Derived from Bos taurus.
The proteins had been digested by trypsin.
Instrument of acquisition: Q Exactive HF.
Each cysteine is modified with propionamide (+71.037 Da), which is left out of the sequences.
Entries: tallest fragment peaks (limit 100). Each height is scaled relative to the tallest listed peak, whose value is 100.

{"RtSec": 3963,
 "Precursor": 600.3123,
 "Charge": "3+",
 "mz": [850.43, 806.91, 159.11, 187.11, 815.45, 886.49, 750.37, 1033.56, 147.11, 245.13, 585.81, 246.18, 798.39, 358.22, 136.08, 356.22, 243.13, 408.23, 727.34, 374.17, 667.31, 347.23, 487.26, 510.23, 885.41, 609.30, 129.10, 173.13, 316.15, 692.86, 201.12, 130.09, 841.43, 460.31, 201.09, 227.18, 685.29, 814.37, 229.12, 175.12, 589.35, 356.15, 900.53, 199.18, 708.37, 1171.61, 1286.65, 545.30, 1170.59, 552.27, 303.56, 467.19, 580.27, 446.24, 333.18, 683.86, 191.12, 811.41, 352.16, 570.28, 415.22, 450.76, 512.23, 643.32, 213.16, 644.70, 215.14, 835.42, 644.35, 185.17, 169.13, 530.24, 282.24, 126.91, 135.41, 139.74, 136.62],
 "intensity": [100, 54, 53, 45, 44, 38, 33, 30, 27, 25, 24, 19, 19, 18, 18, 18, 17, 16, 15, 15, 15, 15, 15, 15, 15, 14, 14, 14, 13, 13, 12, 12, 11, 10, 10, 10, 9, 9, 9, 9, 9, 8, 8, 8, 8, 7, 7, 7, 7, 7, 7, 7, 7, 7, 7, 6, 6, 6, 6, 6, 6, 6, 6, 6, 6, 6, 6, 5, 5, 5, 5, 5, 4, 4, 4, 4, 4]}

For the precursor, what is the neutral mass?
1797.915 Da, from (m/z − 1.00728) × 3.

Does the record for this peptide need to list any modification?
Yes, this peptide has deamidation on N6.

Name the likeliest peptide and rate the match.
VSLDVN[+0.9840]HFAPEELTVK [0.98]

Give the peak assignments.
y1-H2O 129.10
y1-NH3 130.09
y1 147.11
a2 159.11
SL-CO internal 173.13
b2 187.11
SL internal 201.12
LT internal 215.14
LD internal 229.12
EL internal 243.13
y2 246.18
SLD internal 316.15
y3 347.23
VN[+0.9840]H internal 352.16
y7(2+) 408.23
b4 415.22
y4 460.31
DVN[+0.9840]H internal 467.19
PEELT internal 570.28
y10(2+) 585.81
y11(2+) 643.32
y12-H2O(2+) 683.86
y12(2+) 692.86
y13(2+) 750.37
y14(2+) 806.91
y7 815.45
y15-H2O(2+) 841.43
y15(2+) 850.43
y8 886.49
y9 1033.56

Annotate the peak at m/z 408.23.
m/z 408.23 is assigned as y7(2+), that is, the last 7 residues (PEELTVK), charge 2+.

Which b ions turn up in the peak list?
b2 and b4.

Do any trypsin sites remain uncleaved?
Zero missed sites.